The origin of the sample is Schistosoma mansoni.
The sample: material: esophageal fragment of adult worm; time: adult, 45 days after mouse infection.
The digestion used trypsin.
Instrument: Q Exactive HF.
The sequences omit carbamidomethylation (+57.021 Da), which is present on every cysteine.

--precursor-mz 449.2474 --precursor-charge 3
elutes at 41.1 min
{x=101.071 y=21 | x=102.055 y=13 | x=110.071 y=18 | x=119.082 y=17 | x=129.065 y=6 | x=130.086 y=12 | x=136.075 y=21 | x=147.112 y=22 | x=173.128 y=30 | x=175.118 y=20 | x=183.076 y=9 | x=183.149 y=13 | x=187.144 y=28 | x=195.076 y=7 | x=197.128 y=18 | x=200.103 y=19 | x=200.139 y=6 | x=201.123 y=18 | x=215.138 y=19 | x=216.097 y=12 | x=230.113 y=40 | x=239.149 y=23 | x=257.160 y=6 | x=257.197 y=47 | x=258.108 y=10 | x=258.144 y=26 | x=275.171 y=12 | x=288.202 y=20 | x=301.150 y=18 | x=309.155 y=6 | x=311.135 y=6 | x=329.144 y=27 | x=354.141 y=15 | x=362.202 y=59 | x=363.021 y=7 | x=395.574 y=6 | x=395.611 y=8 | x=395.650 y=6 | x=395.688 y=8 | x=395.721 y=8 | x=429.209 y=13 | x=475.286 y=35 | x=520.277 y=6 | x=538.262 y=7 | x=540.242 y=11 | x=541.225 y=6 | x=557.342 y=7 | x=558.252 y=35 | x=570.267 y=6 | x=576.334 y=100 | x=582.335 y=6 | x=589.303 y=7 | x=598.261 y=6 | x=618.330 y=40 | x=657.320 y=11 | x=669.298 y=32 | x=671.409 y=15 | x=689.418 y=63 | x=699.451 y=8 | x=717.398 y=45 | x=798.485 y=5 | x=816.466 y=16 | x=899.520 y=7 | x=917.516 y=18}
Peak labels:
147.112  y(1) +K
275.171  y(2) +Q
362.202  y(3) +S
475.286  y(4) +L
576.334  y(5) +T
689.418  y(6) +L
230.113  b(2) +TQ
301.150  b(3) +A
429.209  b(4) +Q
558.252  b(5) +E
657.320  b(6) +V
130.086  y(1)-NH3
257.160  y(2)-H2O
258.144  y(2)-NH3
671.409  y(6)-H2O
899.520  y(8)-H2O
540.242  b(5)-H2O
541.225  b(5)-NH3
173.128  internal-LS-CO
187.144  internal-LT-CO
197.128  internal-LT-H2O
200.103  internal-QA
201.123  internal-LS
215.138  internal-LT
216.097  internal-SQ
258.108  internal-QE
311.135  internal-AQE-H2O
329.144  internal-AQE
101.071  imm. Q
102.055  imm. E
Top candidate: TQAQEVLTLSQK - 99%
Molecular formula: C57H100N16O21 | Theoretical neutral mass: 1344.7249 Da | Observed mass: 1344.720 Da | Order not shown by the fragments: T1-Q2
Looks chimeric with: TDHPFAPITVVSNNRK, charge 4, m/z 449.74; its peaks: b(3) 354.141, b(5) 598.261, y(5) 618.330, b(6) 669.298, y(6) 717.398, y(7) 816.466, y(8) 917.516